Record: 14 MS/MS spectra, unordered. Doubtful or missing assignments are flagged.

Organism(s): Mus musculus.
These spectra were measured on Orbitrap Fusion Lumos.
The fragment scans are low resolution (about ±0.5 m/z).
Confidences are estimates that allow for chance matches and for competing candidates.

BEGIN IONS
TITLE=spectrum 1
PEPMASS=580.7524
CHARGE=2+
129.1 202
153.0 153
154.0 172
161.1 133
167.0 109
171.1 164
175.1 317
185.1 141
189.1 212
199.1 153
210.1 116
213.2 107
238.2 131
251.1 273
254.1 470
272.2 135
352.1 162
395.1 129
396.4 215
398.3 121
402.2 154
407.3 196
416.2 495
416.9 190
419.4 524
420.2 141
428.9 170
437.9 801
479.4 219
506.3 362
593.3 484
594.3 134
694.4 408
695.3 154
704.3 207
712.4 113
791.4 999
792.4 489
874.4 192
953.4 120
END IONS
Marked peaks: none
Sequences that fit: no reliable match

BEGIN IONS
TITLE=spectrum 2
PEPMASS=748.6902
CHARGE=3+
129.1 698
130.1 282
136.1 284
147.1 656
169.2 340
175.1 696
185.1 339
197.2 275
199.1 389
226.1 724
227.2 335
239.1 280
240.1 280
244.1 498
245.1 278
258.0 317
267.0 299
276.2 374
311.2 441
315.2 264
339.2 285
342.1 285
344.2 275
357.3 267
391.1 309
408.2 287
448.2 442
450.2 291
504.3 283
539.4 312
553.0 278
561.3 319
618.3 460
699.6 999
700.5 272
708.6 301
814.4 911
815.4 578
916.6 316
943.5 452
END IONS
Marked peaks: none
Sequences that fit: none found

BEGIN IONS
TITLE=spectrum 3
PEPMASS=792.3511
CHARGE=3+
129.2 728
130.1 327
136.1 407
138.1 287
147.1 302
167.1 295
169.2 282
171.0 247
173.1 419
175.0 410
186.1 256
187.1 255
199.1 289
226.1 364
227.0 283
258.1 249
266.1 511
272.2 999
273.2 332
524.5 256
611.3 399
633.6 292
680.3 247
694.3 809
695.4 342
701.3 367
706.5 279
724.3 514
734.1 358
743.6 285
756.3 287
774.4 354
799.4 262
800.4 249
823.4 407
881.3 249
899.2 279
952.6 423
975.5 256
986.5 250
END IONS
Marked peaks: none
Sequences that fit: no peptide assigned

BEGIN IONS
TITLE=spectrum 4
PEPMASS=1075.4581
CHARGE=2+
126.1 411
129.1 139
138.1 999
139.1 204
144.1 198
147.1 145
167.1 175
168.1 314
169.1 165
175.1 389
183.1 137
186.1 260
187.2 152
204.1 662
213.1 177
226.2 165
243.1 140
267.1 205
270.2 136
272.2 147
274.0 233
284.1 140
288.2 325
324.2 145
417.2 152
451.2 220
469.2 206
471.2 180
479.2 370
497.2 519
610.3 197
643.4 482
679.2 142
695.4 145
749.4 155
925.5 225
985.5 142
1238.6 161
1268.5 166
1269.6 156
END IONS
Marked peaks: 175.1 is y1 +R, 288.2 is y2 +L, 417.2 is y3 +E, 643.4 is y5 +PE, 497.2 is b4, 610.3 is b5 +I, 270.2 is y2-18, 985.5 is y9-98, 1268.5 is y11-98, 213.1 is b2-18, 479.2 is b4-18, 679.2 is b6-18, 469.2 is a4
Sequences that fit:
* ETEHISSPWGESS[+79.9663]PEELR, fairly confident, 85%
* ETEHISSPWGES[+79.9663]SPEELR, doubtful, 10%
These differ only in where the modification sits.
Formula: C88H133N24O37P
Theoretical neutral mass: 2148.9001 Da
Intensity explained: 35%

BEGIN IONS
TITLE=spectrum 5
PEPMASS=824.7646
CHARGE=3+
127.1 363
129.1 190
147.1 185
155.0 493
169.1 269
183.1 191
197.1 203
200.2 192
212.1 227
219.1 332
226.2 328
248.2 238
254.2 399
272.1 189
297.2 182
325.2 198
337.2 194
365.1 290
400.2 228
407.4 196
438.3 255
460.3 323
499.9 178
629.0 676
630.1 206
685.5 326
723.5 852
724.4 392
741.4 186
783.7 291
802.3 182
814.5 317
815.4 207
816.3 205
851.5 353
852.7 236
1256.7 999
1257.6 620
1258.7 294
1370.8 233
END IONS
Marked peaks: none
Sequences that fit: not identified

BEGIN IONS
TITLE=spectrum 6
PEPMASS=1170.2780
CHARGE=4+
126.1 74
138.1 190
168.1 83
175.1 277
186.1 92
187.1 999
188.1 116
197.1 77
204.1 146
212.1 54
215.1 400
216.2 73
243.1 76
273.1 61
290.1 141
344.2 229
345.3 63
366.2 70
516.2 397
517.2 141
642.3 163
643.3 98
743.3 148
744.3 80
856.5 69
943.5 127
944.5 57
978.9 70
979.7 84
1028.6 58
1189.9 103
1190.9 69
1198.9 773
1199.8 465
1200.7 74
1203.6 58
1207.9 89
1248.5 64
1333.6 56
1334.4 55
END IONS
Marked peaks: none
Sequences that fit: none found

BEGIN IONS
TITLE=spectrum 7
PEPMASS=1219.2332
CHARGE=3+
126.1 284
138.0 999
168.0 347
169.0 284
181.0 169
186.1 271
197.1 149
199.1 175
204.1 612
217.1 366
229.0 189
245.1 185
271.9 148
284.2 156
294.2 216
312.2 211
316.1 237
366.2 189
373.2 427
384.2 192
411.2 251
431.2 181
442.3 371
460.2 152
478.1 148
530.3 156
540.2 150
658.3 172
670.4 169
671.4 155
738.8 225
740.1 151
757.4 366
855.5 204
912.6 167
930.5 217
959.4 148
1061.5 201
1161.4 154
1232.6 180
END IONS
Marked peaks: none
Sequences that fit: not identified

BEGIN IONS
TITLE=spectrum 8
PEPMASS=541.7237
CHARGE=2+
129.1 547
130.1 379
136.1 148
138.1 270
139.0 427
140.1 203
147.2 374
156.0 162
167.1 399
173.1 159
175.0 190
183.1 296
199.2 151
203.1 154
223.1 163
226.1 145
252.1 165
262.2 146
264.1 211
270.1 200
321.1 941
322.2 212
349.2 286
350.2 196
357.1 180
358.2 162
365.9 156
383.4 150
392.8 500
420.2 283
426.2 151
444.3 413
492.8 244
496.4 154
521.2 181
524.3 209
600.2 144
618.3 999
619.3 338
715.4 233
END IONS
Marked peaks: 147.2 is y1 +K, 262.2 is y2 +D, 420.2 is y4 +SA, 521.2 is y5 +T, 618.3 is y6 +P, 715.4 is y7 +P, 129.1 is y1-18, 392.8 is y8-98(2+), 183.1 is b2-18, 270.1 is b3-98, 173.1 is a2, 492.8 is p-98(2+), 619.3 is y6 iso1
Sequences that fit:
* EAS[+79.9663]PPTSADK, confident, 99%
Formula: C41H68N11O21P
Theoretical neutral mass: 1081.4329 Da
Intensity explained: 41%

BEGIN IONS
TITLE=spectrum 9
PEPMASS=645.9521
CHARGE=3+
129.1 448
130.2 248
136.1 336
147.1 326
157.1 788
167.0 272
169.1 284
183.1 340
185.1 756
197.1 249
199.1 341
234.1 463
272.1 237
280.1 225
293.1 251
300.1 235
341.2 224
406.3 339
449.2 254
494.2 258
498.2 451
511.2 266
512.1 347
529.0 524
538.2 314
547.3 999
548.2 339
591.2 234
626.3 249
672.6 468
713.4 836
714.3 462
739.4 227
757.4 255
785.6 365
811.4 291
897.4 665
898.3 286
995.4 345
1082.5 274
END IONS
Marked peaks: 147.1 is y1 +K, 234.1 is y2 +S, 547.3 is y5 +PTD, 811.4 is y7 +PS[+79.9663], 406.3 is y7(2+), 898.3 is y8 +S, 995.4 is y9 +P, 498.2 is y9(2+), 1082.5 is y10 +S, 757.4 is b8, 129.1 is y1-18, 713.4 is y7-98, 449.2 is y9-98(2+), 626.3 is b7-18, 785.6 is b16-18(2+), 511.2 is b11-18(2+) or b11-17(2+), 548.2 is y5 iso1
Sequences that fit:
* MGPSSSPIPSPSPS[+79.9663]PTDSK, leaning, 75%
* MGPSSSPIPSPSPSPT[+79.9663]DSK, doubtful, 20%
These differ only in where the modification sits.

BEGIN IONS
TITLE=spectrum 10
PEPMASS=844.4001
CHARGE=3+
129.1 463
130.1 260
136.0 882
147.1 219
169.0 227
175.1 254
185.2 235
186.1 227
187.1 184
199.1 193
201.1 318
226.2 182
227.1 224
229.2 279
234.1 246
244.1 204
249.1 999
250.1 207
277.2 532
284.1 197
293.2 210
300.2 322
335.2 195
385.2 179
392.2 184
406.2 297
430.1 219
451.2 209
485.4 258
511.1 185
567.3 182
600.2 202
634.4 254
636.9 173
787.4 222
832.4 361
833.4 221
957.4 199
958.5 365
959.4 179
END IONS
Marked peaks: none
Sequences that fit: no reliable match

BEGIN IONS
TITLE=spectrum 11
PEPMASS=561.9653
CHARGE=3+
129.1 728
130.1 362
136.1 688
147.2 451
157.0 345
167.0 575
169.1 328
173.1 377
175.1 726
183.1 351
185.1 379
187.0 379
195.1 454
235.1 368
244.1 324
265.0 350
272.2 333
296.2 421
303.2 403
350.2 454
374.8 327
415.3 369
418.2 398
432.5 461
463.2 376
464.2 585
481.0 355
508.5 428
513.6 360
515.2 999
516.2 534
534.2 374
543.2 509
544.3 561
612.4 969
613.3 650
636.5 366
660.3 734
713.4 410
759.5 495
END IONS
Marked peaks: none
Sequences that fit: no confident match

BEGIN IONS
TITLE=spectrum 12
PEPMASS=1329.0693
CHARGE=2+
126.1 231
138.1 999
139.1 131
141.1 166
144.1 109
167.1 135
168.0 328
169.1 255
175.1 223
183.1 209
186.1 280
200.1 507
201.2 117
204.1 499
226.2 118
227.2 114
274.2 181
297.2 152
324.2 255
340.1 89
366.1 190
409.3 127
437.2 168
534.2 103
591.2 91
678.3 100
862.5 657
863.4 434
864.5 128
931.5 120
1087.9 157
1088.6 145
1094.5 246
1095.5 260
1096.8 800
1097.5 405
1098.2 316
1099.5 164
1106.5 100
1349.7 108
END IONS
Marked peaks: none
Sequences that fit: unassigned

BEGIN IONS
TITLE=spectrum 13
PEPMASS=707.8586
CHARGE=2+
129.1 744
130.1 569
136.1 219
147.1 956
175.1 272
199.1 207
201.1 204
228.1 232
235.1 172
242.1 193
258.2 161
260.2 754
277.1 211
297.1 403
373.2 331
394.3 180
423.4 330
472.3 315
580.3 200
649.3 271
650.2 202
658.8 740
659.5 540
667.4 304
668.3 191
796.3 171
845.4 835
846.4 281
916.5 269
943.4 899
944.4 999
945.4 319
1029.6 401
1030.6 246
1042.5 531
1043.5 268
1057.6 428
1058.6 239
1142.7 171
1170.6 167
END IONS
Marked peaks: 147.1 is y1 +K, 260.2 is y2 +L, 373.2 is y3 +I, 472.3 is y4 +V, 228.1 is b2 +RA, 580.3 is b5 +S[+79.9663]GQ, 943.4 is b8 +SFE, 1042.5 is b9 +V, 242.1 is y2-18, 297.1 is b3-98, 649.3 is b6-18, 796.3 is b7-18, 845.4 is b8-98, 423.4 is b8-98(2+), 944.4 is b9-98, 1057.6 is b10-98, 1170.6 is b11-98, 129.1 is a1 or y1-18, 658.8 is p-98(2+), 846.4 is b8-98 iso1, 945.4 is b9-98 iso1, 1043.5 is b9 iso1, 1058.6 is b10-98 iso1
Sequences that fit:
* RAS[+79.9663]GQSFEVILK, fairly confident, 90%
* RASGQS[+79.9663]FEVILK, doubtful, 5%
These differ only in where the modification sits.
Formula: C59H100N17O21P
Theoretical neutral mass: 1413.7017 Da
Intensity explained: 70%

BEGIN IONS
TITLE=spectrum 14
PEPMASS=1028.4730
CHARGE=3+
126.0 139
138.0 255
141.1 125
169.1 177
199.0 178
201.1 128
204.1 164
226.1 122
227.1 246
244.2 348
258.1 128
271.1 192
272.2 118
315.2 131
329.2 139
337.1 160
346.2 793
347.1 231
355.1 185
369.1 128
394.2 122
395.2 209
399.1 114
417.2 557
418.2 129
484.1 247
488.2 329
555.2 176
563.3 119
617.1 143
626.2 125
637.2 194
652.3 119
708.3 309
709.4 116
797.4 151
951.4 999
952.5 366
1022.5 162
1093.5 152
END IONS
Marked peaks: none
Sequences that fit: unassigned